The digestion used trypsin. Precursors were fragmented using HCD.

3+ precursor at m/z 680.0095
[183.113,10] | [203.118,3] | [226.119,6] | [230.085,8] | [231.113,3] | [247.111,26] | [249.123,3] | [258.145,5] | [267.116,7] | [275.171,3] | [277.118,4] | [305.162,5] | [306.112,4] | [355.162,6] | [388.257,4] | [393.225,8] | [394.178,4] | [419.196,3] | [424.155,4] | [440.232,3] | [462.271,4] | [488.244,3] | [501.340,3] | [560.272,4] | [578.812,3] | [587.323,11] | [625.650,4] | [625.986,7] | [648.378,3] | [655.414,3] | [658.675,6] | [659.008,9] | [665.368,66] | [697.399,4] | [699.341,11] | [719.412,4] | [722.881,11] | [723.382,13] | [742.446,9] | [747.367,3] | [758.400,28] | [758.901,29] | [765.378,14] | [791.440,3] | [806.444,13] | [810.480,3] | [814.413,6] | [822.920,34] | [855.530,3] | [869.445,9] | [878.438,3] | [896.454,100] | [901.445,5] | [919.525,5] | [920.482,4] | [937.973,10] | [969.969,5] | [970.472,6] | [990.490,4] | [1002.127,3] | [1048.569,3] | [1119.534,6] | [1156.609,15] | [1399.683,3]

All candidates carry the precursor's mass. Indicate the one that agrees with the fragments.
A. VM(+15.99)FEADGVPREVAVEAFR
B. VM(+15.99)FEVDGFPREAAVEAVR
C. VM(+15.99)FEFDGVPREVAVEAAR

A

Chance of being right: 0.99
Peak assignments:
mz,ion
393.225,y3
791.440,y7
920.482,y8
587.323,y10 2+
665.368,y12 2+
722.881,y13 2+
758.400,y14 2+
822.920,y15 2+
896.454,y16 2+
969.969,y17 2+
247.111,b2
394.178,b3
305.162,y2-NH3
1156.609,y10-NH3
578.812,y10-NH3 2+
814.413,y15-NH3 2+
937.973,y17-CH4SO 2+
183.113,b2-CH4SO
658.675,parent-CH4SO 3+
249.123,internal-FE-CO
277.118,internal-FE
424.155,internal-M(+15.99)FE
659.008,parent-CH4SO 3+ M+1
723.382,y13 2+ M+1
758.901,y14 2+ M+1
970.472,y17 2+ M+1
Probable co-eluting peptide: IGDKTYSPQEISAM(+15.99)ILQK, charge 3, m/z 680.02; its peaks: y2 275.171, y3 388.257, y4 501.340, y5 648.378, y6 719.412, b7 765.378, y7 806.444, y8 919.525, b9 990.490, y9 1048.569, b10 1119.534